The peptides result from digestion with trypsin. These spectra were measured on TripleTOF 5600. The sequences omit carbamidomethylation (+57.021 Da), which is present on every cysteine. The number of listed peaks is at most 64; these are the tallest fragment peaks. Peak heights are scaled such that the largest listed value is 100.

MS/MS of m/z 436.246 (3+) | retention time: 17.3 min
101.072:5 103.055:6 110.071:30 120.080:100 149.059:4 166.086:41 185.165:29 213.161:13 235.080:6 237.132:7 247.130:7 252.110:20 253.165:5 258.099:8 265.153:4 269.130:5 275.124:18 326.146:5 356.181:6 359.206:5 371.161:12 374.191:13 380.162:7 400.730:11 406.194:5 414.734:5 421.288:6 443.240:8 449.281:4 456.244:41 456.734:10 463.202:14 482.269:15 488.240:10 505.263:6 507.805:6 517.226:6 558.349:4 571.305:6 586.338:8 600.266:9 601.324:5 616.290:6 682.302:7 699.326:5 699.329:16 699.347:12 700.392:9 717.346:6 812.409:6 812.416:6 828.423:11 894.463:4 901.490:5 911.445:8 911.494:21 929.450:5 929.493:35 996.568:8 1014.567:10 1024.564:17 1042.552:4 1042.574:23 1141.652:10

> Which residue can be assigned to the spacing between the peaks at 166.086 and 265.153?
The interval measures 99.067 and matches valine (V), residue mass 99.068.

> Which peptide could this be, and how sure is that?
VIVHHNQTIVF 99%

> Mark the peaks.
101.072 -> immonium Q, 110.071 -> immonium H, 120.080 -> immonium F, 166.086 -> y1+, 185.165 -> a2+, 213.161 -> b2+, 237.132 -> internal VH, 247.130 -> internal HH-CO, 252.110 -> internal HN, 265.153 -> y2+, 275.124 -> internal HH, 374.191 -> internal VHH, 380.162 -> internal HNQ, 414.734 -> b7++, 421.288 -> a4+, 449.281 -> b4+, 456.244 -> b8-H2O++, 456.734 -> b8-NH3++, 488.240 -> internal VHHN, 517.226 -> internal HHNQ, 558.349 -> a5+, 586.338 -> b5+, 700.392 -> b6+, 828.423 -> b7+, 901.490 -> a8+, 911.494 -> b8-H2O+, 929.493 -> b8+, 1014.567 -> a9+, 1024.564 -> b9-H2O+, 1042.574 -> b9+, 1141.652 -> b10+

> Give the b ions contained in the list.
b2, b4, b5, b6, b7, b8, b9 and b10.